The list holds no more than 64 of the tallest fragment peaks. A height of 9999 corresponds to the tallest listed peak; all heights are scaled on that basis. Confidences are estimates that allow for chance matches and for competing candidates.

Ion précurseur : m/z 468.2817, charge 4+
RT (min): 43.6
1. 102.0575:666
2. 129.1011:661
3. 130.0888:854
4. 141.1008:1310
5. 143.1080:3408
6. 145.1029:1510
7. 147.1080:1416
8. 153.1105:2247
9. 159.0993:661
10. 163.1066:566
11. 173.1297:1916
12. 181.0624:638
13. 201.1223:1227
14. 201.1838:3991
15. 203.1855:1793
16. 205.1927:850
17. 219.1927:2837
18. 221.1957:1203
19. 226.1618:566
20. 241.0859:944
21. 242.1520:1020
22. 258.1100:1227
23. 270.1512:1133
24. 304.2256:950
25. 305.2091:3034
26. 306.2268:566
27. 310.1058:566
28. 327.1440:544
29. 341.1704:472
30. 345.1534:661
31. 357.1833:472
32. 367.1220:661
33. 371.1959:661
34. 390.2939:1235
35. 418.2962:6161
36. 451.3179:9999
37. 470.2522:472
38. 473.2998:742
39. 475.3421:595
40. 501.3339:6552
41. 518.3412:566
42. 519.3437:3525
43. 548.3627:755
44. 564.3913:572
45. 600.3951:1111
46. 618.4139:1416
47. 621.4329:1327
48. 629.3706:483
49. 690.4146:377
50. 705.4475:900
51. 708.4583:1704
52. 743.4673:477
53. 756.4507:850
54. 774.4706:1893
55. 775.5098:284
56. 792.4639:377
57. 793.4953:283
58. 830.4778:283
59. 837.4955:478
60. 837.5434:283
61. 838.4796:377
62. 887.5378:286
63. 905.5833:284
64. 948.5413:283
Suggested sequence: [+304.2054]-LTVSSLQESGLK[+304.2054]
Confidence: 99%
Alternatives: none
PTMs: an iTRAQ 8-plex tag on the N-terminus and an iTRAQ 8-plex tag on K12
Elemental formula: C68[13C]14H144N20[15N]2O26
Theoretical neutral mass: 1869.1033 Da
Backbone bonds with an ion: 10 of 11
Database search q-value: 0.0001
Protein: Filamin-A (FLNA, P21333)
Organism: Homo sapiens
Precursor neutral mass: 1869.098 Da
Stretches of unproven order: L6-Q7
Peak annotations: 451.3179: y(1), 501.3339: b(2)-H2O, 418.2962: b(1), 519.3437: b(2), 173.1297: int TV-CO, 774.4706: b(5)-H2O, 708.4583: y(4), 618.4139: b(3), 621.4329: y(3), 201.1223: int TV, 258.1100: int QE, 600.3951: b(3)-H2O, 242.1520: int LQ, 705.4475: b(4), 564.3913: y(2), 226.1618: y(1)++, 837.4955: y(5), 792.4639: b(5), 887.5378: b(6)-H2O, 948.5413: y(6)-NH3

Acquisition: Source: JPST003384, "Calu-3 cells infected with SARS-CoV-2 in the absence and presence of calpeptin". The sample analysed here came from Homo sapiens. Conditions of this sample: strain: Calu-3; material: cells. Digestion protease: trypsin. Data were collected on TripleTOF 5600.